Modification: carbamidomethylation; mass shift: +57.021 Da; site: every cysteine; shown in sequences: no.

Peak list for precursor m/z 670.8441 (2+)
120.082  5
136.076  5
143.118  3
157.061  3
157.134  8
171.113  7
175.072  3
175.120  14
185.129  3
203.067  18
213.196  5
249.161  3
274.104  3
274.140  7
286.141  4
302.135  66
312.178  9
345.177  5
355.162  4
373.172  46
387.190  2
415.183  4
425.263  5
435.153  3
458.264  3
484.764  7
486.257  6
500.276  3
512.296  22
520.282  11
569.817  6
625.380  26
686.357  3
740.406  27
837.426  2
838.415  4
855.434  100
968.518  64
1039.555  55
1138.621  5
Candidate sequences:
1. SDVAIDDISLHR (confidence 99%)
Modifications: none; Precursor mass error: +0.3 ppm; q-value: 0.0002; Protein match: MAM and LDL-receptor class A domain-containing protein 1 isoform X1 (wu:fb63a08, A0AC58HW96); Protein's organism: Danio rerio; Precursor neutral mass: 1339.674 Da; Order not shown by the fragments: S1-D2
Peak assignments: {"y1": 175.120, "y2": 312.178, "y3": 425.263, "y4": 512.296, "y5": 625.380, "y6": 740.406, "y7": 855.434, "y8": 968.518, "y8(2+)": 484.764, "y9": 1039.555, "y9(2+)": 520.282, "y10": 1138.621, "y10(2+)": 569.817, "b2": 203.067, "b3": 302.135, "b4": 373.172, "b5": 486.257, "y7-H2O": 837.426, "y7-NH3": 838.415, "b4-H2O": 355.162, "a2": 175.072, "a3": 274.140, "a4": 345.177, "a5": 458.264, "int(VA-CO)": 143.118, "int(AI-CO)": 157.134, "int(VA)": 171.113, "int(AI)": 185.129, "int(DVA)": 286.141, "int(AIDD)": 415.183}

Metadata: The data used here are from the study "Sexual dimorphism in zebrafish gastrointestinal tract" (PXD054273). The sample was prepared from Danio rerio. Sample conditions: material: gastrointestinal tract. Enzyme: trypsin. Acquired on Q Exactive HF with HCD.